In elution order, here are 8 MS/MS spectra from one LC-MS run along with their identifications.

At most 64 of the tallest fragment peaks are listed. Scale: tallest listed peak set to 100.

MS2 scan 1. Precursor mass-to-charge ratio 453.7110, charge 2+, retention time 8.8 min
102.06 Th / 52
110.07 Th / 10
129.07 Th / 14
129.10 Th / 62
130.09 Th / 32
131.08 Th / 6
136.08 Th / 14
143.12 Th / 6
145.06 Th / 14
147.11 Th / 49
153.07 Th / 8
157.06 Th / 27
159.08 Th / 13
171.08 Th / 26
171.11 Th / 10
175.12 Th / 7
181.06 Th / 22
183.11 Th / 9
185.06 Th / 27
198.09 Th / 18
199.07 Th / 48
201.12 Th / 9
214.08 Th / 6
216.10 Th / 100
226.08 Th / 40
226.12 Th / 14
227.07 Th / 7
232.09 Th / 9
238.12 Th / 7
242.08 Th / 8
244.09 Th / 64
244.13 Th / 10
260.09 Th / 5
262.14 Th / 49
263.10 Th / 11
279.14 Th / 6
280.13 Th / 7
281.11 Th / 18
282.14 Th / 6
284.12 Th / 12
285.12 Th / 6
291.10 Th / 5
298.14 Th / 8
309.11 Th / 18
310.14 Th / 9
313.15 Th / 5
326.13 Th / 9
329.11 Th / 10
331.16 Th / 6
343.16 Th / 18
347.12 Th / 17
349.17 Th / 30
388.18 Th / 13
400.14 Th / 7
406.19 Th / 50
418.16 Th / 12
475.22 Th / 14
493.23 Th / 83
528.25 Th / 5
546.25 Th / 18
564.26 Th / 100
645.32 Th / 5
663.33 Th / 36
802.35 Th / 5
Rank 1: NEVASGSDK
Est. probability: 0.99
Explained intensity: 70%
Annotation: 216.10 a2 | 564.26 y6 | 493.23 y5 | 244.09 b2 | 129.10 y1-18 | 102.06 imm(E) | 406.19 y4 | 262.14 y2 | 147.11 y1 | 226.08 b2-18 | 663.33 y7 | 130.09 y1-17 | 349.17 y3 | 343.16 b3 | 546.25 y6-18 | 347.12 int. SGSD | 475.22 y5-18 | 145.06 int. SG | 159.08 int. AS | 388.18 y4-18 | 244.13 y2-18 | 171.11 int. VA | 326.13 b3-17 | 232.09 int. SGS | 242.08 int. GSD-18 | 227.07 b2-17 | 331.16 y3-18 | 143.12 int. VA-28 | 214.08 int. SGS-18 | 131.08 int. AS-28 | 260.09 int. GSD | 645.32 y7-18

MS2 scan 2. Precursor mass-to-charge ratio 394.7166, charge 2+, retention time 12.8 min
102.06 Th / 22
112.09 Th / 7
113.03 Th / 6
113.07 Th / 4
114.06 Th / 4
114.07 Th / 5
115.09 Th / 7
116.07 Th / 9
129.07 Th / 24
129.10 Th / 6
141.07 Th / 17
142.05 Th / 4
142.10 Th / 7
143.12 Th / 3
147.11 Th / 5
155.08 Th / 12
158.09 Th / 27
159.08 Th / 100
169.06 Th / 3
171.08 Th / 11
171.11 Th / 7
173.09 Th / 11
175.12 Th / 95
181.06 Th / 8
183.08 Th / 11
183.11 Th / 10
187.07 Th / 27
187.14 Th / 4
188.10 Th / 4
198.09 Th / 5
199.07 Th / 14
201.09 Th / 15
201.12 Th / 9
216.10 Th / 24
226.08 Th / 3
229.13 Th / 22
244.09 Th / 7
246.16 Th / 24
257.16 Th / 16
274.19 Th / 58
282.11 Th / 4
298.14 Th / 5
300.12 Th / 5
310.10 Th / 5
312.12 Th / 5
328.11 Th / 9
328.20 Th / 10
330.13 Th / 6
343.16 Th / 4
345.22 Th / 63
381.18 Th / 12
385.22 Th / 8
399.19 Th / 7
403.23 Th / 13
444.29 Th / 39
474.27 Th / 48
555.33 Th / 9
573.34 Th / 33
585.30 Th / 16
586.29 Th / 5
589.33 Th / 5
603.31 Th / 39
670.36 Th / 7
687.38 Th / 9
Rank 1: TNEVVAR
Est. probability: 0.99
Explained intensity: 42%
Annotation: 175.12 y1 | 345.22 y3 | 444.29 y4 | 573.34 y5 | 158.09 y1-17 | 216.10 b2 | 246.16 y2 | 102.06 imm(E) | 229.13 y2-17 | 199.07 b2-17 | 328.20 y3-17 | 687.38 y6 | 328.11 b3-17 | 555.33 y5-18 | 112.09 imm(R-17) | 670.36 y6-17 | 198.09 b2-18 | 188.10 a2 | 343.16 int. NEV

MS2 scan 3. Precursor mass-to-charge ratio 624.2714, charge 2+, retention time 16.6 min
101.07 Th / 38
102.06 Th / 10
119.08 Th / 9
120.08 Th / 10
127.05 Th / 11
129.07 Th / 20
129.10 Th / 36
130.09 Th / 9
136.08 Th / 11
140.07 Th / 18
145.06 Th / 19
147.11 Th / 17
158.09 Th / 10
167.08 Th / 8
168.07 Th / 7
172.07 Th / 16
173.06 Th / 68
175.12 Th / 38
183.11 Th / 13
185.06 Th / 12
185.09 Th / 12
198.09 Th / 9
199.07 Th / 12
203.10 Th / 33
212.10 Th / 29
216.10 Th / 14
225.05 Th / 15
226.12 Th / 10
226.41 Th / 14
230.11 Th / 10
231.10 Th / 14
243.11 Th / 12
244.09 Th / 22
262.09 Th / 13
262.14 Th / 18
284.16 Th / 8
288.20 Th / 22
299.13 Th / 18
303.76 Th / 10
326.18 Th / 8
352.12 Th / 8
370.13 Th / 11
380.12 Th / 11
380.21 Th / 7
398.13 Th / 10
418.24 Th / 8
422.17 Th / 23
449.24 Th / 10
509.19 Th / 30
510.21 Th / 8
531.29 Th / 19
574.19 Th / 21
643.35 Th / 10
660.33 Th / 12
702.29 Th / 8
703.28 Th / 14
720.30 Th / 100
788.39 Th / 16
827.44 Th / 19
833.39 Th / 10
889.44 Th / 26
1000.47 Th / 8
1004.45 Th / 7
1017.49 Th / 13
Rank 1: DGAGNLPNSC[Carbamidomethyl]DK
Est. probability: 0.99
Explained intensity: 39%
Annotation: 720.30 y6 | 173.06 b2 | 129.10 y1-18 | 422.17 y3 | 244.09 b3 | 574.19 int. PNSC[Carbamidomethyl]D | 145.06 a2 | 299.13 int. PNS | 262.14 y2 | 147.11 y1 | 703.28 y6-17 | 216.10 a3 | 243.11 int. AGN | 833.39 y7 | 398.13 b5-17 | 130.09 y1-17 | 702.29 y6-18 | 1004.45 y9

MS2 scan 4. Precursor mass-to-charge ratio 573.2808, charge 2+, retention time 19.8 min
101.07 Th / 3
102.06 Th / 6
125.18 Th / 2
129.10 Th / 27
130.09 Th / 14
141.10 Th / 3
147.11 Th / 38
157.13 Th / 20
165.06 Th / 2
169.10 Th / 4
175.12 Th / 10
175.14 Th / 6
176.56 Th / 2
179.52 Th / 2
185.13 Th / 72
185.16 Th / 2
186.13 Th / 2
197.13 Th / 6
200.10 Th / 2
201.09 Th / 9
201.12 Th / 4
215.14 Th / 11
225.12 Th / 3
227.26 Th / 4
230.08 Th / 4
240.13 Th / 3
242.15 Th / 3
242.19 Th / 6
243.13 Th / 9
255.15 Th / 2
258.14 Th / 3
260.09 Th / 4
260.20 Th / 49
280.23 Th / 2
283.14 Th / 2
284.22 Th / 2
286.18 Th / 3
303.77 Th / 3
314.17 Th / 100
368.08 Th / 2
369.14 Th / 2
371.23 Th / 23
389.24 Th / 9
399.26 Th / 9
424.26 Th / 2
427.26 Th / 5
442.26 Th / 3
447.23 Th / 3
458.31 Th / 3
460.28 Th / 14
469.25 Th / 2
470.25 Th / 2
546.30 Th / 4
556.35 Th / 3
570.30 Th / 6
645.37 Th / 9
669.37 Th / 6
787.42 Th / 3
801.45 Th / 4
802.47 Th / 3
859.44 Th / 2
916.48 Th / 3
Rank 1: NDDGVVVGQSR
Est. probability: 0.90
Explained intensity: 7%
Annotation: 175.12 y1 | 645.37 y6 | 546.30 y5 | 230.08 b2 | 801.45 y8 | 101.07 imm(Q) | 447.23 y4 | 916.48 y9

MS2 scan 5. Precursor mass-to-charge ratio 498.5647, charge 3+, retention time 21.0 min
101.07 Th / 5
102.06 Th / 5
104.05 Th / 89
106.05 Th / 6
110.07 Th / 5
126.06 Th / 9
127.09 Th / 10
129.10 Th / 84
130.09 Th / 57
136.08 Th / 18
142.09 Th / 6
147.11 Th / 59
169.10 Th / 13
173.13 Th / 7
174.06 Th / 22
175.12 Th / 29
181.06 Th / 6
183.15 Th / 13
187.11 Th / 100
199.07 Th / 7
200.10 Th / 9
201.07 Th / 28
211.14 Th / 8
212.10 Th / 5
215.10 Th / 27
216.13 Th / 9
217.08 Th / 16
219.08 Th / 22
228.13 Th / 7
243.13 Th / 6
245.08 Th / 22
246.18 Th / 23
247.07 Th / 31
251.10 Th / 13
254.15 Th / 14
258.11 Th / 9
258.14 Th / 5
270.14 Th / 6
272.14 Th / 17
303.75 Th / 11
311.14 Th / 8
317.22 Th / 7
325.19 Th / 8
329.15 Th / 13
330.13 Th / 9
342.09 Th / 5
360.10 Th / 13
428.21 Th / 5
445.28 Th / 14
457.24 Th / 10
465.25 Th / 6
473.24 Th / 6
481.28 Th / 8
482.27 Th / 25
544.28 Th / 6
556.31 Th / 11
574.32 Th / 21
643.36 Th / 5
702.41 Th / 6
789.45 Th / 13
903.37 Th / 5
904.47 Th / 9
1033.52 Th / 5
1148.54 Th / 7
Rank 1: MDVDEDSKEGAAVK
Est. probability: 0.99
Explained intensity: 49%
Annotation: 104.05 imm(M) | 129.10 y1-18 | 147.11 y1 | 130.09 y1-17 | 247.07 b2 | 246.18 y2 | 219.08 a2 | 574.32 y6 | 445.28 y5 | 360.10 int. DED | 329.15 int. EGAA | 789.45 y8 | 556.31 y6-18 | 258.11 int. EGA | 904.47 y9 | 330.13 int. DVD | 200.10 int. GAA | 1148.54 y11 | 317.22 y3 | 702.41 y7 | 1033.52 y10 | 102.06 imm(E) | 342.09 int. DED-18

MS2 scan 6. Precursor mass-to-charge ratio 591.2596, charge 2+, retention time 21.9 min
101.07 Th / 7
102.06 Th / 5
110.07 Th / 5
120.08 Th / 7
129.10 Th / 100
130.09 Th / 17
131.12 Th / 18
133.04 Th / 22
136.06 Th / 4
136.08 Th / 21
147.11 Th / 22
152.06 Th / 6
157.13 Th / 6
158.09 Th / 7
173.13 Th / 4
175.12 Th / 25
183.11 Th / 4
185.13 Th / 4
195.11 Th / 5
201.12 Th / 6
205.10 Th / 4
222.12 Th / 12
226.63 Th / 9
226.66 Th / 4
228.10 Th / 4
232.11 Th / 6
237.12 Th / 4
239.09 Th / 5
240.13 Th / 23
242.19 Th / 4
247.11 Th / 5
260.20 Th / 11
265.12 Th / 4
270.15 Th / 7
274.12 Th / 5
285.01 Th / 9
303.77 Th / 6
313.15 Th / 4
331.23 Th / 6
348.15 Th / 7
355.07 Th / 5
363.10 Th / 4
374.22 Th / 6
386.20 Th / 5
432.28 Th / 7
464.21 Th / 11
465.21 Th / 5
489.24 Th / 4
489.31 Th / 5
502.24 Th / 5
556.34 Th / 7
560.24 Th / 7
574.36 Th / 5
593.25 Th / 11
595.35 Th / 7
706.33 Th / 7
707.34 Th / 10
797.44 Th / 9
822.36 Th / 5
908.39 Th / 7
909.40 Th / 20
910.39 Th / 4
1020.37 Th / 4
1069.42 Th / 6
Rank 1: IC[Carbamidomethyl]SDLESSDR
Est. probability: 0.90
Explained intensity: 17%
Annotation: 175.12 y1 | 133.04 imm(C(cam)) | 593.25 y5 | 464.21 y4 | 706.33 y6 | 908.39 y8 | 158.09 y1-17 | 102.06 imm(E) | 274.12 b2

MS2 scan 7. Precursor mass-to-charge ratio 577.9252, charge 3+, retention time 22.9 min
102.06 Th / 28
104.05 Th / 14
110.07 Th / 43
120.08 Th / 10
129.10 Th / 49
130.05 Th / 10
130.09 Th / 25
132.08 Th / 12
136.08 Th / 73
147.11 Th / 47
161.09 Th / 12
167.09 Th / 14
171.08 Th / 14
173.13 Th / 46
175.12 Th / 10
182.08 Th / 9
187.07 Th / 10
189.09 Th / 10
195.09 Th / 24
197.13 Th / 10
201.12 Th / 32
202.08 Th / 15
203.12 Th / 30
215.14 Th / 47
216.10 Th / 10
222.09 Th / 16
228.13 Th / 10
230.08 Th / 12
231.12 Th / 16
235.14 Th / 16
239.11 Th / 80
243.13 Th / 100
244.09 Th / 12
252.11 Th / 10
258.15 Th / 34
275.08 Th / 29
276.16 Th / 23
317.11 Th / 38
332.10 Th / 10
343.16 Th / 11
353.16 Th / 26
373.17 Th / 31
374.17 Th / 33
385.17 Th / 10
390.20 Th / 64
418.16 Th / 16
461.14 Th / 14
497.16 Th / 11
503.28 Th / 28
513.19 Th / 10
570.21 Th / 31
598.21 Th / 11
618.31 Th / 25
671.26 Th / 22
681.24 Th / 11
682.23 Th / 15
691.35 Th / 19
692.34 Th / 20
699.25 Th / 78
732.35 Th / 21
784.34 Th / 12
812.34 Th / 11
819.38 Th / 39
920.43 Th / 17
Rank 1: THNC[Carbamidomethyl]GELTSNDINEK
Est. probability: 0.99
Explained intensity: 73%
Annotation: 243.13 int. EL | 239.11 b2 | 699.25 b6 | 390.20 y3 | 129.10 y1-18 | 215.14 int. LT | 147.11 y1 | 110.07 imm(H) | 819.38 y7 | 317.11 int. SND | 258.15 y2-18 | 570.21 b5 | 373.17 y3-17 | 275.08 int. NC[Carbamidomethyl] | 102.06 imm(E) | 503.28 y4 | 353.16 b3 | 618.31 y5 | 130.09 y1-17 | 276.16 y2 | 671.26 a6 | 732.35 y6 | 920.43 y8 | 418.16 int. TSND | 202.08 int. SN | 682.23 b6-17 | 461.14 int. NC[Carbamidomethyl]GE | 171.08 int. TS-18 | 161.09 int. TS-28 | 784.34 a7 | 230.08 int. ND | 244.09 int. NE | 681.24 b6-18 | 812.34 b7 | 343.16 int. NDI | 513.19 b4 | 252.11 int. HN | 189.09 int. TS | 332.10 int. NC[Carbamidomethyl]G | 187.07 int. GE | 216.10 int. NE-28 | 228.13 int. IN | 197.13 int. LT-18

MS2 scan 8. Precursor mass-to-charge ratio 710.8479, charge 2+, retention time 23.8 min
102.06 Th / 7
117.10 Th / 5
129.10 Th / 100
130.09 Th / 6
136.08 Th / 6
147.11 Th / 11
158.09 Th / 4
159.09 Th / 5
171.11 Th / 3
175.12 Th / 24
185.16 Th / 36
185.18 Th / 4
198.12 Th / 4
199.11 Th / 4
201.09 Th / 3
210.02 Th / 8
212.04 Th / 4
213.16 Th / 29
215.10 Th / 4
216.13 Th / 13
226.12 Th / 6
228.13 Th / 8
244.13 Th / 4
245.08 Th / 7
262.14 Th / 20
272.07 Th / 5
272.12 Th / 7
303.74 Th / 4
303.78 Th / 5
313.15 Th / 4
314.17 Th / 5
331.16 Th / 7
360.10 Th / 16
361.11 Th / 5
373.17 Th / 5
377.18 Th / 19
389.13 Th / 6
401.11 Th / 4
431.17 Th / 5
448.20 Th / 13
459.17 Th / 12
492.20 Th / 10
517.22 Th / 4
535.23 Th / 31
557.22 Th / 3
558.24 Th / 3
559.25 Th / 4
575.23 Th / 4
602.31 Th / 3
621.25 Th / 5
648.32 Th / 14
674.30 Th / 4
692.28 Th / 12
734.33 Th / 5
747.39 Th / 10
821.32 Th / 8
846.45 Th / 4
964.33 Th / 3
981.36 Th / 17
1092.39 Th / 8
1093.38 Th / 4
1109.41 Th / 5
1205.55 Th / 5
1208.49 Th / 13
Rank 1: SKDEDVVISGEDK
Est. probability: 0.90
Explained intensity: 51%
Annotation: 129.10 y1-18 | 535.23 y5 | 262.14 y2 | 360.10 int. DED | 648.32 y6 | 216.13 b2 | 448.20 y4 | 459.17 int. DEDV | 147.11 y1 | 747.39 y7 | 331.16 b3 | 102.06 imm(E) | 389.13 int. SGED | 130.09 y1-17 | 1205.55 y11 | 314.17 int. DVV | 431.17 y4-17 | 373.17 y3-18 | 244.13 y2-18 | 313.15 b3-18 | 846.45 y8 | 199.11 b2-17 | 198.12 b2-18 | 674.30 b6 | 575.23 b5 | 517.22 y5-18 | 557.22 b5-18

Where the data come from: Sampled organism(s): Drosophila melanogaster. The study asks how Drosophila Neuroligin 2 (DNlg2) controls F-actin assembly at the neuromuscular junction. Mass spectrometry was used to find DNlg2-interacting proteins. One experiment used GFP-Trap pull-down of EGFP-tagged DNlg2 against a GFP-only control. The other used GST pull-downs of the extracellular and intracellular DNlg2 fragments incubated with adult fly head lysate. Experimental condition: extract: affinity pull-down. The digest was prepared with trypsin. Measured on Q Exactive (HCD).